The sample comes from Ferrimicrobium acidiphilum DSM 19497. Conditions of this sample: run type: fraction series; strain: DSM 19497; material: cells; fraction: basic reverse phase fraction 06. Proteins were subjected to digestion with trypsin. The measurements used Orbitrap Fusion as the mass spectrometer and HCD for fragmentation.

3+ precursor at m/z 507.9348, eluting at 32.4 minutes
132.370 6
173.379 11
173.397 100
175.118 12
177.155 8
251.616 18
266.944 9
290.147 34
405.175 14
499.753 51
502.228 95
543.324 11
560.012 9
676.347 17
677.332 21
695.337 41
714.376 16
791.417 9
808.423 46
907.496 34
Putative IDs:
- EHVDTLIVIPN[Deamidated]DR 99%
Modified residues: deamidation on N11
Chemical formula: C66H108N18O23
Bond coverage: 7 of 12
Observed mass: 1520.783 Da
Interpreted peaks:
175.118  y1
290.147  y2
405.175  y3
502.228  y4
251.616  y4++
714.376  y6
695.337  b6
808.423  b7
907.496  b8
677.332  b6-H2O